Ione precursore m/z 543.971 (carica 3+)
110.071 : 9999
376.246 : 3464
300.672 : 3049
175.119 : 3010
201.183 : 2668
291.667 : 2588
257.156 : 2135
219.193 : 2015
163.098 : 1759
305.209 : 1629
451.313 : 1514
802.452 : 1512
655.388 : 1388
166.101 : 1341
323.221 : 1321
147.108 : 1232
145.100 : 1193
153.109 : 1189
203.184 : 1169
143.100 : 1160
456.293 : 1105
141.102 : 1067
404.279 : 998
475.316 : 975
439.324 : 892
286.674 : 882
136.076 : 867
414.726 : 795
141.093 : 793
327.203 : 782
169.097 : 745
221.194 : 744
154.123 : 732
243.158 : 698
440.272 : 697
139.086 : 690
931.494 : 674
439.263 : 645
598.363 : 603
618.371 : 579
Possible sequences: {"(+304.21)-AHSVEFGAAPALR": "99%"}
PTMs: an iTRAQ 8-plex tag on the N-terminus
Elemental formula: C66[13C]7H116N21[15N]O20
Theoretical neutral mass: 1628.8941 Da
Cleavages seen: 9 of 12
Observed mass: 1628.891 Da
Peak identities: 110.07 is Imm-H | 141.10 is internal AP-CO | 169.10 is internal AP | 175.12 is y1 | 257.16 is b2++ | 291.67 is b3-H2O++ | 300.67 is b3++ | 305.21 is tag ion | 376.25 is b1 | 414.73 is b5++ | 439.26 is y4-NH3 | 456.29 is y4 | 598.36 is y6 | 655.39 is y7 | 802.45 is y8 | 931.49 is y9

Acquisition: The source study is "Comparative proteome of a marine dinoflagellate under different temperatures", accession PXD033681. Taxon: Prorocentrum donghaiense. The sample: material: cells; medium: K medium in filtered seawater (30 psu); itraq mix: 19, 22, 25 and 28 °C, two biological replicates each. Digestion protease: trypsin. Mass spectrometer Q Exactive, fragmentation HCD.